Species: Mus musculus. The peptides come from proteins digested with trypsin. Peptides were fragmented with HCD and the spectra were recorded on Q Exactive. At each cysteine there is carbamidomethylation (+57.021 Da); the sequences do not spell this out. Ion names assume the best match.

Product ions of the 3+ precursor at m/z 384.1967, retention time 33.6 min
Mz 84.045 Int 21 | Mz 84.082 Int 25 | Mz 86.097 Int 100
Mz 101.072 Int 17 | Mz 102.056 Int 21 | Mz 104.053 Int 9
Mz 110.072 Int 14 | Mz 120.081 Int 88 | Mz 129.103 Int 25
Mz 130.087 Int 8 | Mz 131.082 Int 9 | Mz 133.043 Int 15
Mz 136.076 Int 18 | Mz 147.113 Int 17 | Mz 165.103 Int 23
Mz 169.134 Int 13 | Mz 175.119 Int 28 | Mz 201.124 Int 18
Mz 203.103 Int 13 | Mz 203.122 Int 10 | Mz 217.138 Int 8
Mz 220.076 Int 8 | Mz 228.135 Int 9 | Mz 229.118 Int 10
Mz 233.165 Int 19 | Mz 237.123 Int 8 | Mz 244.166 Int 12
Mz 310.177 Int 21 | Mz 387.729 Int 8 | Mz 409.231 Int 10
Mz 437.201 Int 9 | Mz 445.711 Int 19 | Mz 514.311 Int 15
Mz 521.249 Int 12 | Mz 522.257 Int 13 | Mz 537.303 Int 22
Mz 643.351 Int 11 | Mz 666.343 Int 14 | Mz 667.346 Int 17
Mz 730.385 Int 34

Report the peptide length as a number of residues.
The peptide has 9 residues.

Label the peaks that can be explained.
[(84.045, "imm(E-H2O)"), (84.082, "imm(K-NH3)"), (86.097, "imm(L/I)"), (102.056, "imm(E)"), (120.081, "imm(F)"), (129.103, "y1-H2O"), (130.087, "y1-NH3"), (133.043, "imm(C(cam))"), (147.113, "y1"), (233.165, "a2"), (244.166, "y2"), (437.201, "y7-NH3++"), (445.711, "y7++"), (514.311, "y4"), (643.351, "y5"), (730.385, "y6")]

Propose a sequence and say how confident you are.
LFCSENRPK
Reliability: 0.99
Lower-ranked matches: none close

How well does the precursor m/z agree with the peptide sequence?
The theoretical value, m/z 384.1940, yields a relative error of +7.1 ppm.

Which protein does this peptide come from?
High mobility group protein B2 (Hmgb2, P30681), residues 104 to 112.